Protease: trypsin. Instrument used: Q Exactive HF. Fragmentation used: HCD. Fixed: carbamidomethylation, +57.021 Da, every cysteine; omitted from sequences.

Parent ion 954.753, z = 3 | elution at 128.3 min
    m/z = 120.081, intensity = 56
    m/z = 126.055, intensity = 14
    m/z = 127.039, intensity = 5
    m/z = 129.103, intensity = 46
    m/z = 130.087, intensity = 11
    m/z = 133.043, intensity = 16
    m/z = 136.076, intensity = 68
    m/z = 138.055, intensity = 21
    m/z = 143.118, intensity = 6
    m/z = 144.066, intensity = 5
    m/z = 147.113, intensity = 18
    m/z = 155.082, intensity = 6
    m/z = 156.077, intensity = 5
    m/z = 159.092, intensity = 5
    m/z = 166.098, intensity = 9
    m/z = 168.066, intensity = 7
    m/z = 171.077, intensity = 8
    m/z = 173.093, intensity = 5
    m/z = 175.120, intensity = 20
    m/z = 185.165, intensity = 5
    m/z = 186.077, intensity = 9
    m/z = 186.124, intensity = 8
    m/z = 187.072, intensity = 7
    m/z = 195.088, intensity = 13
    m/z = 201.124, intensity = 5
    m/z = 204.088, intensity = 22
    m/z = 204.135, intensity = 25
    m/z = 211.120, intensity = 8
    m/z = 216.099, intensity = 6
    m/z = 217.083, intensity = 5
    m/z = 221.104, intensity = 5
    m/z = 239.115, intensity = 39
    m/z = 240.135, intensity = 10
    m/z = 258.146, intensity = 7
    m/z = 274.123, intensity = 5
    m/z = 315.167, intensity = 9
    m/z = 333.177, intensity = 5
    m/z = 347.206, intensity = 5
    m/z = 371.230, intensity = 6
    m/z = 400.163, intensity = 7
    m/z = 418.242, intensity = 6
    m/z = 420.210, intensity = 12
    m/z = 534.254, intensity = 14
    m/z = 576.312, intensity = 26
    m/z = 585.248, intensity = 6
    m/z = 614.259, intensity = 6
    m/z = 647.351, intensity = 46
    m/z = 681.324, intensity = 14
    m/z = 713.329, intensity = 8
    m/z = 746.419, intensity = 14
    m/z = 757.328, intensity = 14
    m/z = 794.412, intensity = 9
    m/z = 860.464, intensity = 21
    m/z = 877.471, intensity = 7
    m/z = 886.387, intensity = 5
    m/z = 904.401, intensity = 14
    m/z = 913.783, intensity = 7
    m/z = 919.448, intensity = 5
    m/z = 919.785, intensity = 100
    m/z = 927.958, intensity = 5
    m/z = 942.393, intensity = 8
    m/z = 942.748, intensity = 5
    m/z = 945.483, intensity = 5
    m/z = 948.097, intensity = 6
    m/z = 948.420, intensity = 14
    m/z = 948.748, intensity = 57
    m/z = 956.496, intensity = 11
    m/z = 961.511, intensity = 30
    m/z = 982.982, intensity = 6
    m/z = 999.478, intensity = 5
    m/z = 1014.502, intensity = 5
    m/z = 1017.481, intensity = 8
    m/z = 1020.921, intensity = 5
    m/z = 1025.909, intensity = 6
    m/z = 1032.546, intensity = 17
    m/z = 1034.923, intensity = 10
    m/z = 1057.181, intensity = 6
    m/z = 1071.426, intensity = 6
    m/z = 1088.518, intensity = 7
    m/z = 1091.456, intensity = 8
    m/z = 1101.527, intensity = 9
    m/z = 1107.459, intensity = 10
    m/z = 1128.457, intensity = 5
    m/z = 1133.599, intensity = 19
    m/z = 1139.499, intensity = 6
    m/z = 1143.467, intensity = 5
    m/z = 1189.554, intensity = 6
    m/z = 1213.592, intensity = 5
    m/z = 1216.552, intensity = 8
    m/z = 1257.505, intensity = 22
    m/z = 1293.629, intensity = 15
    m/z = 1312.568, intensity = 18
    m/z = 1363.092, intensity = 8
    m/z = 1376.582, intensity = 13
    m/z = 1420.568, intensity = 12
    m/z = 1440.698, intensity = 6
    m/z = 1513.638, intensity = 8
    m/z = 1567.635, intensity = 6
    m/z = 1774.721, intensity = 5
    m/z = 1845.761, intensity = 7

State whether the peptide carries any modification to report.
No, there is none to report.

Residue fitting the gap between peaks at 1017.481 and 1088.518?
Observed 71.037, residue mass 71.037, matched to alanine (A).

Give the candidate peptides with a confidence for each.
HTSCVTAFIATCHCDSGYLFNSEGK, probability 0.99

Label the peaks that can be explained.
120.081: immonium F, 129.103: y1-H2O+, 130.087: y1-NH3+, 133.043: immonium C(cam), 136.076: immonium Y, 147.113: y1+, 155.082: int(TA-H2O), 173.093: int(TA), 186.124: y2-H2O+, 187.072: int(EG), 201.124: int(VT), 204.135: y2+, 211.120: a2+, 217.083: int(SE), 221.104: b2-H2O+, 239.115: b2+, 315.167: y3-H2O+, 333.177: y3+, 420.210: y4+, 534.254: y5+, 585.248: b5+, 681.324: y6+, 757.328: b7+, 794.412: y7+, 886.387: b8-H2O+, 904.401: b8+, 948.748: prec-H2O+++, 999.478: b9-H2O+, 1017.481: b9+, 1025.909: b18-H2O++, 1034.923: b18++, 1088.518: b10+, 1091.456: b19++, 1101.527: y10+, 1139.499: y20++, 1216.552: y11+, 1312.568: y23++, 1363.092: y24++, 1376.582: y12+, 1513.638: y13+, 1774.721: y15+, 1845.761: y16+

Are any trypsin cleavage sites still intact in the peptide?
None.